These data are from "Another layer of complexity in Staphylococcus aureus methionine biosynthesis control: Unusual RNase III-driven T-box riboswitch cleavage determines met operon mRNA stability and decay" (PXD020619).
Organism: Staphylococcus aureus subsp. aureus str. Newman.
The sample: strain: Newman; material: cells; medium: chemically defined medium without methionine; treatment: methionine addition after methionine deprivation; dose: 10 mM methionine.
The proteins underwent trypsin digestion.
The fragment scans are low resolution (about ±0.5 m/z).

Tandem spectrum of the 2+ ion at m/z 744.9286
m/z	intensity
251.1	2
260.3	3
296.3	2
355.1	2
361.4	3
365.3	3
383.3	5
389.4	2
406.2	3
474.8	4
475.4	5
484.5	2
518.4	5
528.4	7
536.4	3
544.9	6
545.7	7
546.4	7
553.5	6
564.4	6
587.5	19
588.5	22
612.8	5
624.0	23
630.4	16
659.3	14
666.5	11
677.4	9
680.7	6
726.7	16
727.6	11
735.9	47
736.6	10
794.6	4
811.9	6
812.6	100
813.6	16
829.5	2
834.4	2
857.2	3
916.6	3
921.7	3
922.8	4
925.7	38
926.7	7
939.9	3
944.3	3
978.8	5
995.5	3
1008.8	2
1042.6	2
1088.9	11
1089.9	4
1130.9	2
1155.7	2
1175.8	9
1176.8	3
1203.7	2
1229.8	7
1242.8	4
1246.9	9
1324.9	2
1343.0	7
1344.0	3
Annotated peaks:
| m/z | ion |
|---|---|
| 260.3 | y2 |
| 296.3 | b3-H2O |
| 383.3 | b4-H2O |
| 536.4 | a5 |
| 546.4 | b5-H2O |
| 564.4 | b5 |
| 587.5 | y5 |
| 588.5 | y10^2 |
| 624.0 | y11^2 |
| 677.4 | b6 |
| 735.9 | parent-H2O^2 |
| 794.6 | y7-H2O |
| 812.6 | y7 |
| 813.6 | y7 iso1 |
| 925.7 | y8 |
| 926.7 | y8 iso1 |
| 1088.9 | y9 |
| 1089.9 | y9 iso1 |
| 1130.9 | b10 |
| 1175.8 | y10 |
| 1176.8 | y10 iso1 |
| 1246.9 | y11 |
| 1324.9 | b12-H2O |
Putative IDs:
1. ELASYLPKPMVIK (99%)
Modified residues: none; Molecular formula: C70H117N15O18S; Monoisotopic mass: 1487.8422 Da; Explained intensity: 63%; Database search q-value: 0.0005; From protein: Probable glycine dehydrogenase (decarboxylating) subunit 2 (gcvPB, A6QH79); Species: Staphylococcus aureus; Stretches of unproven order: E1-L2, P7-K8, P9-M10, I12-K13